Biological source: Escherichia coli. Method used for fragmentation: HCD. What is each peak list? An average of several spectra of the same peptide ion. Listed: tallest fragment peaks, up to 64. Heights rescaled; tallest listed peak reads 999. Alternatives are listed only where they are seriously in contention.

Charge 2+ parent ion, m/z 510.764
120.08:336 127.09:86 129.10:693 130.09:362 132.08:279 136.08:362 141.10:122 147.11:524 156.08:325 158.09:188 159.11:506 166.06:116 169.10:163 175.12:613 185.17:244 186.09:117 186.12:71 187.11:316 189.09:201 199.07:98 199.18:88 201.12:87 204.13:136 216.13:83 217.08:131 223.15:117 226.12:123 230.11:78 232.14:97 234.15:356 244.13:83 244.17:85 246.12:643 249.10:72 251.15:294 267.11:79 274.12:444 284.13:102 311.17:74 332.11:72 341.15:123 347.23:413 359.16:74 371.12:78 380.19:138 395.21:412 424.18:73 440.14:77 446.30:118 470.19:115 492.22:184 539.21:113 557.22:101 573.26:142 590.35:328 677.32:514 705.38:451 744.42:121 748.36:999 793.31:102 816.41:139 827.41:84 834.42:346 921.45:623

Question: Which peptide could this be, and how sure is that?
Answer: VSEDGSVLSK (prob. 0.99)

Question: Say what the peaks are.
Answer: 129.10 y1-18, 130.09 y1-17, 147.11 y1, 159.11 a2, 169.10 b2-18, 187.11 b2, 216.13 y2-18, 226.12 int(GSV-18), 234.15 y2, 244.13 int(GSV), 332.11 int(SED), 347.23 y3, 359.16 int(DGSV), 446.30 y4, 470.19 b5-18, 557.22 b6-18, 590.35 y6, 705.38 y7, 816.41 y8-18, 834.42 y8, 921.45 y9

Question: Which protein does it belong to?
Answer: 6-phosphogluconolactonase (pgl, P52697), residues 258 to 267.

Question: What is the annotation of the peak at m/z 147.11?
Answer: That's y1 at m/z 147.11, in other words the last residue (K), charge 1+.